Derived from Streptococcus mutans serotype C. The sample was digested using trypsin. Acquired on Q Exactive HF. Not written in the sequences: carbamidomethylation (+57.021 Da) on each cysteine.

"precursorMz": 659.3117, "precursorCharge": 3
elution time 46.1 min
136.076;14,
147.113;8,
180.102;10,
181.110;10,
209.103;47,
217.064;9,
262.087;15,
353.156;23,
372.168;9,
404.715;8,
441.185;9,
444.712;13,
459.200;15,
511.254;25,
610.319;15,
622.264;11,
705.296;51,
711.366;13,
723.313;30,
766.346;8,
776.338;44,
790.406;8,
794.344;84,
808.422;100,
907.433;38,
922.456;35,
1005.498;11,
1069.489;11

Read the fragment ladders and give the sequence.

In neutral form, the 3+ precursor at m/z 659.3117 has a mass of 1974.913 Da.

y series, read from the C-terminus, starting from water plus a proton (19.018):
y1 147.113: +128.095 = K
y 511.254: +364.141 = residues left unassigned
y 610.319: +99.065 = V
y 711.366: +101.047 = T
y 808.422: +97.056 = P
y 922.456: +114.034 = N
y 1069.489: +147.033 = M(+15.99)
From the last y ion up to MH+: 906.43 = residues left unassigned

b series, read from the N-terminus, starting from a proton (1.007):
b2 209.103: +208.096 = a gap (could be A + H, in either order)
b3 372.168: +163.065 = Y
b4 459.200: +87.032 = S
b5 622.264: +163.064 = Y
b6 723.313: +101.049 = T
b7 794.344: +71.031 = A
b8 907.433: +113.089 = L/I

Result: [208.096 Da]YSYTALM(+15.99)NPTV[364.141 Da]K, incomplete where a mass is shown. Leu and Ile weigh the same, so both are written L.

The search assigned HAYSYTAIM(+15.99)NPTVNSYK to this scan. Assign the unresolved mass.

Gap 208.096 -> HA (208.096)
Gap 364.141 -> NSY (364.138)
Its calculated mass is 1974.915 Da, and the precursor gives 1974.913.

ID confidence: confident, 99%
Fragment matches: 147.113 y1, 511.254 y4, 610.319 y5, 711.366 y6, 808.422 y7, 404.715 y7^2, 922.456 y8, 1069.489 y9, 209.103 b2, 372.168 b3, 459.200 b4, 622.264 b5, 723.313 b6, 794.344 b7, 907.433 b8, 790.406 y7-18, 1005.498 y9-64, 441.185 b4-18, 705.296 b6-18, 353.156 b6-18^2, 776.338 b7-18, 181.110 a2, 262.087 M(+15.99)N internal, 136.076 immonium Y